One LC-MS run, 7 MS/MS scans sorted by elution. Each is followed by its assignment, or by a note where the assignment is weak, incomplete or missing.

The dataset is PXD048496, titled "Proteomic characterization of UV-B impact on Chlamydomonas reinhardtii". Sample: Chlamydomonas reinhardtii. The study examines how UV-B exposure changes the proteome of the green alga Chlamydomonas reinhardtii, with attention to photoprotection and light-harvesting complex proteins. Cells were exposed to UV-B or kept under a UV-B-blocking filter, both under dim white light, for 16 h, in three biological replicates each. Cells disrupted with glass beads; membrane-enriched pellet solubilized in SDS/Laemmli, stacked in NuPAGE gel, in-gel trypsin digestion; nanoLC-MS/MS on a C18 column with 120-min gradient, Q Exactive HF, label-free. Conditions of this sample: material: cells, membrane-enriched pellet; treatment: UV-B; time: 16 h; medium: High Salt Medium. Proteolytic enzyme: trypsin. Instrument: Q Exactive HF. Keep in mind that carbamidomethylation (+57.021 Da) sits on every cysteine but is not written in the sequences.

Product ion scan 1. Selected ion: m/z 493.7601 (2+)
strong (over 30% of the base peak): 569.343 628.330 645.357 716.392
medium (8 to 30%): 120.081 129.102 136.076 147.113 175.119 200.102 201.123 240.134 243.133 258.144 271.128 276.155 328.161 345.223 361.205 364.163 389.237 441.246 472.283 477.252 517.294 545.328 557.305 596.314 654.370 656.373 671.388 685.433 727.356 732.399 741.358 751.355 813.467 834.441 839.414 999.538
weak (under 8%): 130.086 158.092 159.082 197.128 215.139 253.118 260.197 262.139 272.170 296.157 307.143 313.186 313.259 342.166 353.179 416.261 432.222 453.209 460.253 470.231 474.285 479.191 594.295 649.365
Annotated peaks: no assignments
Likeliest peptide: no peptide assigned

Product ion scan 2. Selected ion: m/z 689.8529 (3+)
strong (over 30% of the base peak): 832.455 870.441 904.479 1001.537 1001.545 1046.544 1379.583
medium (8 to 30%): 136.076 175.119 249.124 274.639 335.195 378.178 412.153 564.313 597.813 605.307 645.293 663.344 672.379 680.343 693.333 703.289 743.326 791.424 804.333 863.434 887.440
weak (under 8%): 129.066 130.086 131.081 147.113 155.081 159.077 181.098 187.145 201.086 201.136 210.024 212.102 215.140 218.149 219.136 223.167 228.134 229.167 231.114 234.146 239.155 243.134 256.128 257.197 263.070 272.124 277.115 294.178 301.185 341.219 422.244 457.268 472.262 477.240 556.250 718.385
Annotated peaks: no assignments
Likeliest peptide: not identified

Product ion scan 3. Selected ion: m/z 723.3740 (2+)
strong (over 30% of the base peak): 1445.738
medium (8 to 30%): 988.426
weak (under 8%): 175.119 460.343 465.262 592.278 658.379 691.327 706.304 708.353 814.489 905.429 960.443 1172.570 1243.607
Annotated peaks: 175.119 is y1 +R, 658.379 is y6, 814.489 is y7 +R, 465.262 is y8^2 +D, 988.426 is b8, 1172.570 is b10 +LA, 960.443 is a8, 1445.738 is parent
Likeliest peptide: (pyro)-QLYEDRAELAVR - very high
Calculated monoisotopic mass: 1444.7310 Da
Stretches of unproven order: Q1-E4, A7-E8, L9-A10

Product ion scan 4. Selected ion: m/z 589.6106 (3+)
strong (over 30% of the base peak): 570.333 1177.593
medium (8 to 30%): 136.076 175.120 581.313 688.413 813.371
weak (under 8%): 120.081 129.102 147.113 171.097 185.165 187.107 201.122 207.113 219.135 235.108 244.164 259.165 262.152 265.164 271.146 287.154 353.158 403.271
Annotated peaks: no assignments
Likeliest peptide: none found

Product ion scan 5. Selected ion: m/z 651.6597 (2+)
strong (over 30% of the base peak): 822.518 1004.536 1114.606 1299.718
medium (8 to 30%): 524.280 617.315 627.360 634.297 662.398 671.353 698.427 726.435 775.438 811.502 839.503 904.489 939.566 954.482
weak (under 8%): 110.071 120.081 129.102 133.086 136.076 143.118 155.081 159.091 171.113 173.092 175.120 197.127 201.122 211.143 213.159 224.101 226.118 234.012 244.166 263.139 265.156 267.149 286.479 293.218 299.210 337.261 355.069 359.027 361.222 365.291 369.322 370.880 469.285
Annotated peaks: no assignments
Likeliest peptide: unknown

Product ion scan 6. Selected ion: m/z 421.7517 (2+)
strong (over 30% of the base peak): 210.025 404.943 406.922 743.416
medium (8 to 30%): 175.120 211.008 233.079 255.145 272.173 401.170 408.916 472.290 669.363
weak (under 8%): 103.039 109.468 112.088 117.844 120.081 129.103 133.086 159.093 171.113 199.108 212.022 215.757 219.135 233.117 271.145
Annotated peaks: no assignments
Likeliest peptide: no confident match

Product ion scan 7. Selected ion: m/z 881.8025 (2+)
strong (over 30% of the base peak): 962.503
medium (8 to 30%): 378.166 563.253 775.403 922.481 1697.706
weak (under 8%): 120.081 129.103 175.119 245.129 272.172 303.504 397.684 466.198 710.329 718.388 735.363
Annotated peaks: no assignments
Likeliest peptide: not identified